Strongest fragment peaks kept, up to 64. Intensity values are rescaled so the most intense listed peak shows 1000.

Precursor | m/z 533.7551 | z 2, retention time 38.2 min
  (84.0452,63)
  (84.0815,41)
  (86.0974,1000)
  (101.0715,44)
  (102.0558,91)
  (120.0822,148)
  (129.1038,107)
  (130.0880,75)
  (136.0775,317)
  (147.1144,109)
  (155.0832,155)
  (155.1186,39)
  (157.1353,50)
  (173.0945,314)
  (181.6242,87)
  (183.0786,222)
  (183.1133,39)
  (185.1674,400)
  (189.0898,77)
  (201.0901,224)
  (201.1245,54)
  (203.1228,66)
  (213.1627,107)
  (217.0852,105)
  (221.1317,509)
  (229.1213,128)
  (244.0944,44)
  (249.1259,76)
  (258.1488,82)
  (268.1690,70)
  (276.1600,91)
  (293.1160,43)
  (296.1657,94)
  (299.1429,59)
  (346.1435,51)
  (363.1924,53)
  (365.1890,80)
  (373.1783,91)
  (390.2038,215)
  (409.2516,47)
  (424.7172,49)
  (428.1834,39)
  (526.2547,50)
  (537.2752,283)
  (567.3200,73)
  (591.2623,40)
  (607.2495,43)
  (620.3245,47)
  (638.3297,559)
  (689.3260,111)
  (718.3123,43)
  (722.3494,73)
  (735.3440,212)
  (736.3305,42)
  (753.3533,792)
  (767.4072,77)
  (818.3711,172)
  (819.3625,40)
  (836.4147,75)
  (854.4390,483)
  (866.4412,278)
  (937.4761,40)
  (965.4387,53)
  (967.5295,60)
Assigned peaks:
147.1144,y1
276.1600,y2
390.2038,y3
537.2752,y4
638.3297,y5
753.3533,y6
866.4412,y7
937.4761,y8
201.0901,b2
129.1038,y1-H2O
130.0880,y1-NH3
258.1488,y2-H2O
373.1783,y3-NH3
735.3440,y6-H2O
736.3305,y6-NH3
424.7172,y7-H2O++
183.0786,b2-H2O
296.1657,b3-H2O
102.0558,a1
173.0945,a2
189.0898,internal DT-CO
201.1245,internal LD-CO
217.0852,internal DT
221.1317,internal TF-CO
229.1213,internal LD
244.0944,internal NE
249.1259,internal TF
84.0452,imm E-H2O
84.0815,imm K-NH3
86.0974,imm L/I
120.0822,imm F
Matches: {"EALDTFNEK": "99%"}
Modified residues: none
Elemental formula: C46H71N11O18
Calculated monoisotopic mass: 1065.4979 Da
Explained intensity: 66%
Cleavages seen: 8 of 8
Order taken from the database: none

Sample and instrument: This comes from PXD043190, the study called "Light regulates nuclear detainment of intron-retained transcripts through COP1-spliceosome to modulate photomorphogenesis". Source organism: Arabidopsis thaliana. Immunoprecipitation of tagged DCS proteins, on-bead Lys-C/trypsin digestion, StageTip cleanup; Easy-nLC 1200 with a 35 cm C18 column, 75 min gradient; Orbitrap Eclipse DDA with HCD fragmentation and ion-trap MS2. Recorded for this sample: genotype: DCS1 overexpression (YFP tag); treatment: immunoprecipitation bait DCS1 (YFP tag). Protease: trypsin. Ions fragmented via HCD.